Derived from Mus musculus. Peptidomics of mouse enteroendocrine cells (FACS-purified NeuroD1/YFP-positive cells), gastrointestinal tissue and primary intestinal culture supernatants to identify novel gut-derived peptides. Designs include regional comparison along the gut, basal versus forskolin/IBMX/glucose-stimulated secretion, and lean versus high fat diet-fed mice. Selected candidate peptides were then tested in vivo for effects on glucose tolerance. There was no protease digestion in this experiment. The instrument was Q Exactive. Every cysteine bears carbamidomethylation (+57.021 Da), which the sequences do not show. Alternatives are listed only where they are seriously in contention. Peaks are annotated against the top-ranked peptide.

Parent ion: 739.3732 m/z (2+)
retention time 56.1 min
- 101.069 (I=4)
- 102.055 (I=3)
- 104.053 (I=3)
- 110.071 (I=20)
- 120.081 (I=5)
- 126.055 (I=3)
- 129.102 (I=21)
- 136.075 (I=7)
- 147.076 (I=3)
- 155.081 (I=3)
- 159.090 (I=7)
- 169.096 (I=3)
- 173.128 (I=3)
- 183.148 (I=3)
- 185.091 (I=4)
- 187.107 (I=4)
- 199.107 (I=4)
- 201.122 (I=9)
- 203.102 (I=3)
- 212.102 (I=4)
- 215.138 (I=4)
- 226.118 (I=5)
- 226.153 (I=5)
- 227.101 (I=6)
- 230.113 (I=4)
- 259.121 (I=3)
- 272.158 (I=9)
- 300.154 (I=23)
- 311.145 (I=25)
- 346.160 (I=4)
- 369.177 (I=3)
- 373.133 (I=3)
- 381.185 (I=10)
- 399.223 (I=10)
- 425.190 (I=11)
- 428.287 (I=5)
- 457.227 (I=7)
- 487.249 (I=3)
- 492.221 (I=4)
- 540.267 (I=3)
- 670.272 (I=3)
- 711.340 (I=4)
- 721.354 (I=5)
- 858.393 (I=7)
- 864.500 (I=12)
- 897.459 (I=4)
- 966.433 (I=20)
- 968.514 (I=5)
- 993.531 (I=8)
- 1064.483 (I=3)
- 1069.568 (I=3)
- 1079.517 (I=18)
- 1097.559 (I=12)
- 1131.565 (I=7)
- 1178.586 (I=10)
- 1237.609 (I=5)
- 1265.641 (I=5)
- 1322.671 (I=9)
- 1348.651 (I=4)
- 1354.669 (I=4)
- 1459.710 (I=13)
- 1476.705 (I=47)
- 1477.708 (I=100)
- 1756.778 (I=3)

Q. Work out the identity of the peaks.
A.
381.19 y4+
966.43 y9+
1079.52 y10+
540.27 y10++
1178.59 y11+
300.15 b3+
399.22 b4+
968.51 b9+
1097.56 b10+
1265.64 b12+
1322.67 b13+
492.22 y5-H2O+
102.06 a1+
272.16 a3+
226.12 internal-PAG
110.07 imm(H)

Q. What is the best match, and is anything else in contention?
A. [Acetyl]-SGLVLGQRDEPAGH
P(correct): 99%

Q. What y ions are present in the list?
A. y4, y9, y10 and y11.

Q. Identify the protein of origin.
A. Kinesin light chain 4 (Klc4, Q9DBS5), residues 2 to 15.

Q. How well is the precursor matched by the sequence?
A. Taking 739.3733 as the calculated m/z, the error equals -0.2 ppm.